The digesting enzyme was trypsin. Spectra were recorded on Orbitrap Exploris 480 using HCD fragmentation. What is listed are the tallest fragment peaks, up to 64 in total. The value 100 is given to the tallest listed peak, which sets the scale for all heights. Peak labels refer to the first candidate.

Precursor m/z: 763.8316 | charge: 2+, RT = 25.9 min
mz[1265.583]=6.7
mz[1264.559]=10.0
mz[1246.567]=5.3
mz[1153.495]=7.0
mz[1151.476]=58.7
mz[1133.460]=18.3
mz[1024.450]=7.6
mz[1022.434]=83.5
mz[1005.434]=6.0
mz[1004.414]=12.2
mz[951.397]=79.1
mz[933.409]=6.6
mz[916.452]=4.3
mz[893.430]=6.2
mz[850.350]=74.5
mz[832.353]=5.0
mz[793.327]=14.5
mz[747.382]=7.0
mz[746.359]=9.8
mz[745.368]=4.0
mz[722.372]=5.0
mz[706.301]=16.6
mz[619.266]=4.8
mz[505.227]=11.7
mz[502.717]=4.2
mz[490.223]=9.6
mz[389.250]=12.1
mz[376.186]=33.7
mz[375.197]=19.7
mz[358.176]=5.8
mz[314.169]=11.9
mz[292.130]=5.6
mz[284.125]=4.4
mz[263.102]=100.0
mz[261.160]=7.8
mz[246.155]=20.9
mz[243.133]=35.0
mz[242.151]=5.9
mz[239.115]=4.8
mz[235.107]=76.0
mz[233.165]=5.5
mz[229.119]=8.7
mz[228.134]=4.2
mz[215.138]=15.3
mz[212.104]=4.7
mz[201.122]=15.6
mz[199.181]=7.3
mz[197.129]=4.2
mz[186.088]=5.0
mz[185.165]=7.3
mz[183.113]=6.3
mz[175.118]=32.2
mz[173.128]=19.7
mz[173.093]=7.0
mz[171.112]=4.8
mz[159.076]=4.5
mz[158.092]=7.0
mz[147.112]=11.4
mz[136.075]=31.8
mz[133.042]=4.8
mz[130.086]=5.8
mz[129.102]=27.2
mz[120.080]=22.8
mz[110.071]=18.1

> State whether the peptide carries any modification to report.
No, there is none to report.

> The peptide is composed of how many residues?
Length: 14 residues.

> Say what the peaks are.
175.118 [y1 +R]; 246.155 [y2 +A]; 375.197 [y3 +E]; 490.223 [y4 +D]; 619.266 [y5 +E]; 706.301 [y6 +S]; 793.327 [y7 +S]; 850.350 [y8 +G]; 951.397 [y9 +T]; 1022.434 [y10 +A]; 1151.476 [y11 +E]; 1264.559 [y12 +L]; 263.102 [b2 +DF]; 376.186 [b3 +L]; 505.227 [b4 +E]; 158.092 [y1-NH3]; 1004.414 [y10-H2O]; 502.717 [y10-H2O²⁺]; 1133.460 [y11-H2O]; 358.176 [b3-H2O]; 235.107 [a2]; 159.076 [int(TG)]; 173.093 [int(AT)]; 215.138 [int(LE-CO)]; 233.165 [int(FL-CO)]; 243.133 [int(LE)]; 261.160 [int(FL)]; 314.169 [int(LEA)]; 120.080 [immonium F]

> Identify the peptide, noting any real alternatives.
DFLEATGSSEDEAR [high, 99%]

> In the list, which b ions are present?
b2, b3 and b4.

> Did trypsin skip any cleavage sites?
The peptide contains none.